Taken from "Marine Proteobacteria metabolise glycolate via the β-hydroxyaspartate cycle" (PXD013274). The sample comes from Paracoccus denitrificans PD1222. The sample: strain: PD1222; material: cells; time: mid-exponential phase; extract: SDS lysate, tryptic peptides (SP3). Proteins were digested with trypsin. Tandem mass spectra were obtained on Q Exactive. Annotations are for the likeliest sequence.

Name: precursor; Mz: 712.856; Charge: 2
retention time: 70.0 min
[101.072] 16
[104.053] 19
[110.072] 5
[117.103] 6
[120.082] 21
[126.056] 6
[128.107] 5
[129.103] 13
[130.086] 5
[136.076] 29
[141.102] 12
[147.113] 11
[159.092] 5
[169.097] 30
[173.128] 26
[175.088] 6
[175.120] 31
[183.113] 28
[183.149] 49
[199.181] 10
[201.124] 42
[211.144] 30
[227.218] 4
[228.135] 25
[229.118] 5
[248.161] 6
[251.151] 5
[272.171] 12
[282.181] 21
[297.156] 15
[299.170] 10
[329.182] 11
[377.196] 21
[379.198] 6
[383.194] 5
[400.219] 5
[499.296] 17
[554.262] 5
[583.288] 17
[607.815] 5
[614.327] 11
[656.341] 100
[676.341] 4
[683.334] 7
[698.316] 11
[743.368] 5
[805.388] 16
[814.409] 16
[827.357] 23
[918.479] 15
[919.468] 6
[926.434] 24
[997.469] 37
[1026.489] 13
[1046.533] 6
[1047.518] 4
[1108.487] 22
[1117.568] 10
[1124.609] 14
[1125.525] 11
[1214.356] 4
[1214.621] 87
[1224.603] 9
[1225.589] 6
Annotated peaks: 147.113: y1, 248.161: y2, 379.198: y3, 583.288: y5, 698.316: y6, 827.357: y7, 926.434: y8, 997.469: y9, 1125.525: y10, 1224.603: y11, 201.124: b2, 499.296: b5, 1046.533: b10, 129.103: y1-H2O, 130.086: y1-NH3, 1108.487: y10-NH3, 554.262: y10-H2O++, 183.113: b2-H2O, 282.181: b3-H2O, 173.128: a2, 299.170: internal-VQA, 329.182: internal-TVQ, 400.219: internal-TVQA, 101.072: imm. Q, 104.053: imm. M, 120.082: imm. F
Call: VTVQAVEDGFMTK
ID confidence: very strong
Calculated mass: 1423.7017 Da
Share of listed intensity explained: 40%
Cleavages seen: 10 of 12
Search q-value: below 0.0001
Protein: Isocitrate dehydrogenase [NADP] (Pden_2961, A1B6A1)
Location: 360-372
Organism: Paracoccus denitrificans
Precursor neutral mass: 1423.697 Da
Order not shown by the fragments: V1-T2, G9-F10
Further peaks fit a co-eluting peptide: LPPAQIEAIDMAR/2 at m/z 712.89, with 175.120: y1, 211.144: b2, 377.196: y3, 676.341: y6, 805.388: y7, 1117.568: y10, 1214.621: y11